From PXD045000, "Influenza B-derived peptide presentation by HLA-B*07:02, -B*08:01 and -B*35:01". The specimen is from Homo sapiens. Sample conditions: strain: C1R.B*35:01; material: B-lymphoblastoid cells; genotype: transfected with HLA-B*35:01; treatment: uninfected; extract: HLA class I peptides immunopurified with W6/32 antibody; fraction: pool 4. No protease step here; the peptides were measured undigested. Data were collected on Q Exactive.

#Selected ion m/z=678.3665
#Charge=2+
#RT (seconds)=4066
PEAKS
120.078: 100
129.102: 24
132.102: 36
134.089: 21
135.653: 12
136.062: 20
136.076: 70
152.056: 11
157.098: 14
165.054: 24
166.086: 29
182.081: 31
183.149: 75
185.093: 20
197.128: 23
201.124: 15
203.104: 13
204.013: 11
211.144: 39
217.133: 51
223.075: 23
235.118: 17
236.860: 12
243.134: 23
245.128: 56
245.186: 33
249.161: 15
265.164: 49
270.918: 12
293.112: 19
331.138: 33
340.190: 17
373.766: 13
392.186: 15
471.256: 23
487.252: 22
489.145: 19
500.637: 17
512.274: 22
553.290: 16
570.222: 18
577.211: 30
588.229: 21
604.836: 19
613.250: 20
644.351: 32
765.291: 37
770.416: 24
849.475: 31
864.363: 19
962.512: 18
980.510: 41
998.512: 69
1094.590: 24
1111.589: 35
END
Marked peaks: 132.10 (y1 +L), 471.26 (y4 +HTT), 770.42 (y7 +DLA), 998.51 (y9 +EV), 1111.59 (y10 +I), 604.84 (y11++ +P), 245.13 (b2 +FP), 487.25 (b4 +IE), 980.51 (y9-H2O), 553.29 (b10-H2O++), 217.13 (a2), 120.08 (imm. F)
Match: FPIEVDLAHTTL
Match probability: 0.99
Matched intensity: 32%; Measured neutral mass: 1354.718 Da